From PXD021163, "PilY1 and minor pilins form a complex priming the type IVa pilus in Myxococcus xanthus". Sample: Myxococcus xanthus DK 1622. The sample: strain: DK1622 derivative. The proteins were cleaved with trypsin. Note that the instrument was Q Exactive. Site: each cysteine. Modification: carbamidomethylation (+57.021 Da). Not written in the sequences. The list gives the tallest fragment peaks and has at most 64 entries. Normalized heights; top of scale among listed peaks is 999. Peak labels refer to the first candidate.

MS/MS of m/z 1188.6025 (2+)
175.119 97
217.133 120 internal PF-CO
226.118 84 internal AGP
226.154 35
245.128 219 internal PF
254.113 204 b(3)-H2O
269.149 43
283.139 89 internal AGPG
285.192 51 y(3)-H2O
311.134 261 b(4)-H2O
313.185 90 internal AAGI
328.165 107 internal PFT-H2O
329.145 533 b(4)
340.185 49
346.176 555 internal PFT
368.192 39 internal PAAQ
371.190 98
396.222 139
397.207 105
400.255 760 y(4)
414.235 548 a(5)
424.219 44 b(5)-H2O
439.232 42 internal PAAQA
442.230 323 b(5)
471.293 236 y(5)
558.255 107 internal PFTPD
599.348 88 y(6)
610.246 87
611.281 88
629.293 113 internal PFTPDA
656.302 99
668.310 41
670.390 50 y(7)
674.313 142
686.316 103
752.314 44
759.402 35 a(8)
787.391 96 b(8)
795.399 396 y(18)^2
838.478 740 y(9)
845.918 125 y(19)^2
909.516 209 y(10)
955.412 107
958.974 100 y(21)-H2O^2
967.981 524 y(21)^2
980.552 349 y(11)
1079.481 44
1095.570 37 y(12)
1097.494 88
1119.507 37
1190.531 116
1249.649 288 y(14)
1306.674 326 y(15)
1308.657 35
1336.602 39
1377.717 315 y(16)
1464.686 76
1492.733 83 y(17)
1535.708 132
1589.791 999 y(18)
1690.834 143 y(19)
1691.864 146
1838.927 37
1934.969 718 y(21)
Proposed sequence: EAAGIPFTPDAGPGDAAPAAQAPGVK
Reliability: very likely, 90%
Alternative assignments: none found
Intensity explained: 83%; Order taken from the database: E1-G4, P6-F7, P13-G14, P18-A19, P23-K26